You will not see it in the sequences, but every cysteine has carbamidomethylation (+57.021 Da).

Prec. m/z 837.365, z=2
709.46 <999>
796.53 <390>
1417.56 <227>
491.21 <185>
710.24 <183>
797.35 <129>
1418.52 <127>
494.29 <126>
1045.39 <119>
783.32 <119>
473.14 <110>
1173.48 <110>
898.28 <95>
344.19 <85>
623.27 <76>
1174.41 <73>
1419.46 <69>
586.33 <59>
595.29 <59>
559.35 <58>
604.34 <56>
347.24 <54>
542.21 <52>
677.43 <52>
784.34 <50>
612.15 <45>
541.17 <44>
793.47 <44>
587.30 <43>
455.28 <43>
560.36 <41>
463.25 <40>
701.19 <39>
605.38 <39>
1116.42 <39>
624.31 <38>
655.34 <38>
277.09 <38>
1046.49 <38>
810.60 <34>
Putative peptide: QQPFGAM[Oxidation]DSTSAFDR
Probability correct: 99%
Next best: none close
Chemical formula: C70H104N20O26S | Theoretical neutral mass: 1672.7151 Da | Cleavages seen: 7 of 14 | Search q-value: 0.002 | Precursor neutral mass: 1672.715 Da
Fragment annotation: 473.14 -> a4, 491.21 -> y4-17, 541.17 -> b5-17, 595.29 -> y5, 612.15 -> b6-17, 709.46 -> y13^2, 783.32 -> y7, 784.34 -> y7+i, 898.28 -> y8, 1045.39 -> y9, 1046.49 -> y9+i, 1116.42 -> y10, 1173.48 -> y11, 1174.41 -> y11+i, 1417.56 -> y13, 1418.52 -> y13+i

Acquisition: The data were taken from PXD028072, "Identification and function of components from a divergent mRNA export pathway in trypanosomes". The sample was prepared from Trypanosoma cruzi Dm28c. Experimental condition: strain: Dm28c; treatment: pull-down bait TcSub2. Digestion: trypsin. The measurements were made on LTQ Orbitrap XL ETD. Low-resolution MS/MS; allow 0.5 m/z on fragment masses.